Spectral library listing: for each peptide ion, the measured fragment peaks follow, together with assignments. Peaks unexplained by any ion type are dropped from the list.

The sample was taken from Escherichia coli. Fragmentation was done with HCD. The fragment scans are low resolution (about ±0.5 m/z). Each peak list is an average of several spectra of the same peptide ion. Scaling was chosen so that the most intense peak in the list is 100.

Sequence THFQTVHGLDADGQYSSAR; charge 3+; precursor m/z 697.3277
211.13 16 a2
239.12 94 b2
386.21 20 b3
420.30 19 y4
426.41 34 b7^2+
454.91 44 b8^2+
568.73 22 b10^2+
583.34 28 y5
597.34 13 b5-18
615.40 13 b5
663.94 38 y18^3+
689.00 58 y13^2+
691.63 27 precursor-18^3+
711.28 16 y6
714.45 21 b6
768.37 68 y7
769.39 22 y7 M+1
789.18 12 y15^2+
853.11 18 y16^2+
883.37 30 y8
884.35 13 y8 M+1
926.64 100 y17^2+
954.50 40 y9
955.45 15 y9 M+1
1069.45 48 y10
1070.41 26 y10 M+1
1182.53 22 y11
1183.56 17 y11 M+1
1239.53 78 y12
1240.60 41 y12 M+1
1376.63 32 y13
1377.63 16 y13 M+1
Confidence: confident

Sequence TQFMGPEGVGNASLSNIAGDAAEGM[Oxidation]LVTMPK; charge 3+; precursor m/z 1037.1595
226.17 39 y2-18
230.19 94 b2
244.22 100 y2
375.26 45 y3
377.12 96 b3
476.29 31 y4
575.55 31 y5
831.41 33 b8-17
892.59 63 y8
947.59 50 b9
1021.50 41 y9
1092.63 52 y10
1189.64 43 b12
1406.71 85 y14
Confidence: confident

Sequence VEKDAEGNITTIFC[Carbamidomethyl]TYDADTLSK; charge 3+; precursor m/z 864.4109
347.25 19 y3
448.34 42 y4
634.38 37 y6
749.40 50 y7
895.41 10 y8-17
912.44 66 y8
913.42 32 y8 M+1
956.41 32 b9
1013.52 70 y9
1014.49 39 y9 M+1
1039.57 13 b10-18
1140.56 36 b11-18
1141.54 17 b11-18 M+1
1158.53 31 b11
1159.53 12 b11 M+1
1173.51 93 y10
1174.50 47 y10 M+1
1271.64 20 b12
1302.60 13 y11-18
1320.58 100 y11
1321.60 50 y11 M+1
1433.70 19 y12
Confidence: confident

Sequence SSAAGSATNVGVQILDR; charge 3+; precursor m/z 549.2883
228.14 20 b3-18
246.13 8 b3
290.20 12 y2
299.15 6 b4-18
317.21 7 b4
386.21 5 y3-17
403.24 25 y3
404.28 5 y3 M+1
514.29 5 b7-18
516.34 36 y4
517.37 11 y4 M+1
532.41 6 b7
615.32 8 b8-18
626.41 7 y5-18
627.39 17 y5-17
628.56 4 y5-17 M+1
644.42 55 y5
645.42 18 y5 M+1
729.30 10 b9-18
730.28 5 b9-18 M+1
743.52 20 y6
744.50 6 y6 M+1
747.40 9 b9
748.32 5 b9 M+1
783.43 8 y7-17
784.44 4 y7-17 M+1
800.51 100 y7
801.52 39 y7 M+1
899.58 13 y8
900.46 10 y8 M+1
903.40 7 b11
1013.55 9 y9
1014.61 6 y9 M+1
1114.59 5 y10
Confidence: confident

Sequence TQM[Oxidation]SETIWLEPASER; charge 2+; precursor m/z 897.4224
230.17 26 b2
377.22 10 b3
391.24 6 y3
447.22 13 b4-17
542.31 12 y5-17
559.32 96 y5
560.28 24 y5 M+1
575.24 8 b5-18
670.35 5 y6-18
688.38 37 y6
689.36 12 y6 M+1
801.46 49 y7
802.46 13 y7 M+1
969.56 4 y8-18
970.51 4 y8-17
987.54 100 y8
988.52 47 y8 M+1
993.41 3 b8
1100.65 34 y9
1101.62 19 y9 M+1
1201.66 43 y10
1202.66 25 y10 M+1
1330.74 15 y11
1331.71 8 y11 M+1
1399.71 4 y12-18
1400.69 4 y12-17
1417.73 35 y12
1418.76 24 y12 M+1
Confidence: confident